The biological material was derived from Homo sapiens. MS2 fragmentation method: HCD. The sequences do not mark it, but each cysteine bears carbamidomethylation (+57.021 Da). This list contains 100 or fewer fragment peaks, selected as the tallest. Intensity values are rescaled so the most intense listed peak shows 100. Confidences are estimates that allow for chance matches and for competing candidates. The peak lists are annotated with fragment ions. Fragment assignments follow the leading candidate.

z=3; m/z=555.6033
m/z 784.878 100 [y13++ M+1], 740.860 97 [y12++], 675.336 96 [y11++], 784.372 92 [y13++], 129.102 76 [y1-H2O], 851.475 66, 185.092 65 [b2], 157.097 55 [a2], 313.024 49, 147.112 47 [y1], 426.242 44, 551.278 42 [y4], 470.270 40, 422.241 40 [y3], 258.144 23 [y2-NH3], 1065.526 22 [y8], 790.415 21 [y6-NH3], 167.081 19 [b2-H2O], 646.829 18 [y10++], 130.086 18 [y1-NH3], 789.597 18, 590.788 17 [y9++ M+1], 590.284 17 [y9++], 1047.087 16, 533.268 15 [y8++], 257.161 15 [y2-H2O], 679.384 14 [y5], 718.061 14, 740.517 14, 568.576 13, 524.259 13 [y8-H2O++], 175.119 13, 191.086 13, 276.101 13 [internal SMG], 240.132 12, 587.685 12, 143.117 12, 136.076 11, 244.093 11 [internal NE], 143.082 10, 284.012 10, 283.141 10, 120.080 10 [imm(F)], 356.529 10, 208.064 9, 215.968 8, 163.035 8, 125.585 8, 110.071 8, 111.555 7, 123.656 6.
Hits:
- PSMGLNEEQKEFQK | 99%
Modified residues: none | Formula: C71H113N19O25S | Intensity explained: 68% | Source protein: Isobutyryl-CoA dehydrogenase, mitochondrial (ACAD8, Q9UKU7) | Residues: 37-50 | Measured neutral mass: 1663.788 Da | Stretches of unproven order: E7-Q9, F12-Q13